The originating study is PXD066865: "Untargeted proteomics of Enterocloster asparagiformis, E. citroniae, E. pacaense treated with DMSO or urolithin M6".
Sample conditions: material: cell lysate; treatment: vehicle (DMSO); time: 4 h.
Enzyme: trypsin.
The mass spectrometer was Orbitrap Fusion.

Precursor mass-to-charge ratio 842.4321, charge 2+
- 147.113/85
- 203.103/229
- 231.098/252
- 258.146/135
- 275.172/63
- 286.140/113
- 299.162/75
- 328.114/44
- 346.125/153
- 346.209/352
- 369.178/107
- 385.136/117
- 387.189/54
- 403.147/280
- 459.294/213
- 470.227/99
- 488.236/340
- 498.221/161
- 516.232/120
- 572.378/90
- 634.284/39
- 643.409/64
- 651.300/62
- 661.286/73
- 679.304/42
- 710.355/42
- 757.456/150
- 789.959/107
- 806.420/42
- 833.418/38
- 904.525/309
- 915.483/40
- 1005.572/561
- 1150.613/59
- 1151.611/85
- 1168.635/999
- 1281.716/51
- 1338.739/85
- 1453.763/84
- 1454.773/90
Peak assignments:
147.113: y1 +K
275.172: y2 +Q
346.209: y3 +A
459.294: y4 +I
572.378: y5 +L
643.409: y6 +A
757.456: y7 +N
904.525: y8 +F
1005.572: y9 +T
1168.635: y10 +Y
1281.716: y11 +I
1338.739: y12 +G
1453.763: y13 +D
231.098: b2 +TE
346.125: b3 +D
403.147: b4 +G
516.232: b5 +I
258.146: y2-NH3
1150.613: y10-H2O
1151.611: y10-NH3
328.114: b3-H2O
385.136: b4-H2O
498.221: b5-H2O
661.286: b6-H2O
203.103: a2
488.236: a5
833.418: p-H2O^2+
286.140: DGI internal
1454.773: y13 isotope
What it could be:
- TEDGIYTFNALIAQK: confident, 99%
Modifications: none
Calculated monoisotopic mass: 1682.8516 Da
Precursor error: -1.1 ppm
Cleavages seen: 13 of 14
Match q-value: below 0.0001
Protein match: PBP1b-binding outer membrane lipoprotein LpoB (ABID13_001749, A0ABV2FVR7)
Organism: Enterocloster citroniae
Observed mass: 1682.850 Da